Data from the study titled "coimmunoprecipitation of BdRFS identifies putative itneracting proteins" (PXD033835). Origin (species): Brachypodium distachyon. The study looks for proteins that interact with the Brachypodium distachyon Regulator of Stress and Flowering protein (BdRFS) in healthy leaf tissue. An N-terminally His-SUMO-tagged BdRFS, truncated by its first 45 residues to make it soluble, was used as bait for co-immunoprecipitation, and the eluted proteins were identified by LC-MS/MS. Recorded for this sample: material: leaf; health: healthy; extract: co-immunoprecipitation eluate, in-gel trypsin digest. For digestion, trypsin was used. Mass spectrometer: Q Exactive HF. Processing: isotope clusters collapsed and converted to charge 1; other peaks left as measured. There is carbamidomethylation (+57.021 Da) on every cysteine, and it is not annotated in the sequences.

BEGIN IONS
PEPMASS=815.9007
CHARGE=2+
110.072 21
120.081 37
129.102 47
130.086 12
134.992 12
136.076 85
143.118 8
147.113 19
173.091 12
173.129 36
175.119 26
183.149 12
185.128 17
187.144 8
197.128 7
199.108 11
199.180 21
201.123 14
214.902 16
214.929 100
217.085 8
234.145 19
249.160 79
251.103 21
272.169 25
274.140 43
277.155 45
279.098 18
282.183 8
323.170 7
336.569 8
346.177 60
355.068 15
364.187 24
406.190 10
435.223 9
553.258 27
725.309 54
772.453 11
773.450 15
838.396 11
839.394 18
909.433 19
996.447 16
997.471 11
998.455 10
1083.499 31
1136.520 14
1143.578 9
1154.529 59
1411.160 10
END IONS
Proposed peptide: LYSIASSALGDFGDSK
Conf.: 70%
Competing matches: LYSIASSAIGDFGDSK (30%)
These differ only by I and L, which have the same mass.
Measured neutral mass: 1629.787 Da
Marked peaks, taking the likeliest candidate:
120.081  F immonium
129.102  y1-H2O
130.086  y1-NH3
136.076  Y immonium
147.113  y1
173.129  internal SI-CO
185.128  internal IA
201.123  internal SI
234.145  y2
249.160  a2
251.103  internal YS
277.155  b2
346.177  b3-H2O
364.187  b3
406.190  y4
435.223  internal YSIA
553.258  y5
725.309  y7
838.396  y8
909.433  y9
1083.499  y11
1136.520  y12-H2O
1154.529  y12